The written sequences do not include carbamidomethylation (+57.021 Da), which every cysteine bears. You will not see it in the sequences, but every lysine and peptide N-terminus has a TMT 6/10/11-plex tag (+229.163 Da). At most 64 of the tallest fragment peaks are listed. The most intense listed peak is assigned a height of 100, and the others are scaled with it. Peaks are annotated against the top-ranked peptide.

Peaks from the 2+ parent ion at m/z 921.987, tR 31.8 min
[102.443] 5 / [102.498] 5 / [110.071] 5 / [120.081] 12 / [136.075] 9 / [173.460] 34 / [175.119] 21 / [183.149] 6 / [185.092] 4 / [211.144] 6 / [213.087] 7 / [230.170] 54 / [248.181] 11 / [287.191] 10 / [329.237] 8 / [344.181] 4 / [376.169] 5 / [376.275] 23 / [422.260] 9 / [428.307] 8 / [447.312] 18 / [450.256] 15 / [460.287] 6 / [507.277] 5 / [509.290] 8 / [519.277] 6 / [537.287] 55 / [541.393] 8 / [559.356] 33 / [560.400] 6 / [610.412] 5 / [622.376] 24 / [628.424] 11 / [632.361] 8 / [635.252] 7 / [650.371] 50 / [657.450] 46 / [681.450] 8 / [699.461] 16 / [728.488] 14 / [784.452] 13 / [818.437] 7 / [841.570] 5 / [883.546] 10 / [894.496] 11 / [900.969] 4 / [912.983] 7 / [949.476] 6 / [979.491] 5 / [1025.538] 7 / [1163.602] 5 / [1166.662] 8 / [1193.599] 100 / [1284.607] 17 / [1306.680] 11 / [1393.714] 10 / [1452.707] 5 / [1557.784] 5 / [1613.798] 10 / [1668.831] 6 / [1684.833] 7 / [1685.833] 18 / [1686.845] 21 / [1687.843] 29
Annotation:
175.119 → y1
460.287 → y4
559.356 → y5
818.437 → y8
949.476 → y9
1193.599 → y11
1306.680 → y12
1393.714 → y13
287.191 → b1
450.256 → b2
537.287 → b3
650.371 → b4
894.496 → b6
1025.538 → b7
1284.607 → b10
519.277 → b3-18
632.361 → b4-18
1452.707 → b12-18
422.260 → a2
509.290 → a3
622.376 → a4
912.983 → prec-18(2+)
183.149 → internal IP-28
211.144 → internal IP
376.169 → internal PFM
635.252 → internal PFMGSD
120.081 → imm. F
136.075 → imm. Y
230.170 → whole tag
Top hit: GYSIPFMGSDVSVVR
P(correct): 99%
Chemical formula: C80[13C]4H132N19[15N]O24S | Calculated mass: 1841.9549 Da | Intensity explained: 57% | Bond coverage: 9 of 14 | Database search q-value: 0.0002 | Source protein: Saccharopine dehydrogenase-like oxidoreductase (SCCPDH, Q8NBX0) | Species: Homo sapiens | Observed mass: 1841.959 Da | Residues the ladder does not order: P5-F6, G8-D10, S12-V14

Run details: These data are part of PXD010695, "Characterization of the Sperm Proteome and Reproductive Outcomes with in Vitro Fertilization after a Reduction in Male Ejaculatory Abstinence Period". The sample material stems from Homo sapiens. Sample details: material: sperm from semen; clinical group: normal. The sample was digested using trypsin. Instrument: Orbitrap Fusion (fragmentation by HCD).